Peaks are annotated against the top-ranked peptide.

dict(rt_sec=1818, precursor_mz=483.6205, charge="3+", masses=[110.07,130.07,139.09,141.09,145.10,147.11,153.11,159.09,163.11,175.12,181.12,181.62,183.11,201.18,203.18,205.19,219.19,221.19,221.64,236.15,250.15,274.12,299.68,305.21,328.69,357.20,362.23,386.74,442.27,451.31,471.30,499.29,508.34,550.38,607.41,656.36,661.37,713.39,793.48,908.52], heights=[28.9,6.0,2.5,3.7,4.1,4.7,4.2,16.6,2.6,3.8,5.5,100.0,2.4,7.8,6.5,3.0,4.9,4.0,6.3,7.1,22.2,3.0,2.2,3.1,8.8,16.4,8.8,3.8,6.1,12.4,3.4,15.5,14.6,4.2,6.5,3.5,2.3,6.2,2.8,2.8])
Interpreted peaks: 175.12 [y1] | 442.27 [b1] | 221.64 [b1^2] | 499.29 [b2] | 250.15 [b2^2] | 299.68 [b3^2] | 713.39 [b4] | 357.20 [b4^2] | 471.30 [a2] | 110.07 [H immonium]
Call: [+304.2054]-HGVDK[+304.2054]ER (prob. 0.95)
Error: +2.7 ppm
Matched intensity: 30%
Backbone bonds with an ion: 5 of 6
Protein: Sushi repeat containing protein X-linked (SRPX, A0A452FBD6)
Protein's organism: Capra hircus
Measured neutral mass: 1447.840 Da

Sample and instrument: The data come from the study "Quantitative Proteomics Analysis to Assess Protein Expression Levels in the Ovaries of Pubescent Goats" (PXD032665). The analysed material came from Capra hircus. The sample: strain: Anhui white goat; material: ovary; itraq mix: prepubertal and pubertal ovaries. enzyme=trypsin. Measurements were performed with Q Exactive HF as the instrument.